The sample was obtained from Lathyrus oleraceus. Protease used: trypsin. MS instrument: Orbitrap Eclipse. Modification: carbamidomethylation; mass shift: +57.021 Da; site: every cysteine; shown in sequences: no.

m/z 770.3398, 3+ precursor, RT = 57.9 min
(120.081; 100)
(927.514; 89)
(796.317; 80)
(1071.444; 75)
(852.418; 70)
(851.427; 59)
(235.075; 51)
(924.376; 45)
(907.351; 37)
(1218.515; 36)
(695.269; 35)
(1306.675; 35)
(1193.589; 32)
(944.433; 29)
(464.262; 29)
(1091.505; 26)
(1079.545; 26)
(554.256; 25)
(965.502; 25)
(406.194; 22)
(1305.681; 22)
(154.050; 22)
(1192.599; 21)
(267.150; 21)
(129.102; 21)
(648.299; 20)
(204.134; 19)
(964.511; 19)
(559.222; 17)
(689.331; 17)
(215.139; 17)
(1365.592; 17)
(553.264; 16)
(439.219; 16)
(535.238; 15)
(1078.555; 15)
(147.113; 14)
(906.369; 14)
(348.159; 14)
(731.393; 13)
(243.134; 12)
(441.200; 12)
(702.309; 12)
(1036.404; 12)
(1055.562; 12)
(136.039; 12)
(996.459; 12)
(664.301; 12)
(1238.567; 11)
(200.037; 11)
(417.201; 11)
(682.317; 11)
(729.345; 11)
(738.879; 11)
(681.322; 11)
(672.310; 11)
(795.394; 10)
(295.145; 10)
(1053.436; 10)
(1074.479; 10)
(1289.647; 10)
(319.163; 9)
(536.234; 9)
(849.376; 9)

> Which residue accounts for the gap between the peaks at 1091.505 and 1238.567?
The two peaks differ by 147.062; this matches phenylalanine (F), residue mass 147.068.

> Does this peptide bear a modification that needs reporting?
No, there is none to report.

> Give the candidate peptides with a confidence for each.
IEKDENSQFFFQTCESDGK (confident)

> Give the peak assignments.
120.081 (immonium F), 129.102 (y1-H2O), 147.113 (y1), 204.134 (y2), 215.139 (a2), 243.134 (b2), 267.150 (int. FF-CO), 295.145 (int. FF), 319.163 (y3), 406.194 (y4), 535.238 (y5), 695.269 (y6), 729.345 (b6), 796.317 (y7), 906.369 (y8-H2O), 907.351 (y8-NH3), 924.376 (y8), 944.433 (b8), 1053.436 (b17(2+)), 1071.444 (y9), 1074.479 (b9-NH3), 1091.505 (b9), 1218.515 (y10), 1238.567 (b10), 1365.592 (y11)
Another precursor seems to contribute: SM(+15.99)LNNLGLQNYEK, 2+, precursor 770.38. Ions: 235.075 (b2), 348.159 (b3), 439.219 (y3), 553.264 (y4), 681.322 (y5), 689.331 (b6), 851.427 (y7), 964.511 (y8), 1078.555 (y9), 1192.599 (y10), 1305.681 (y11)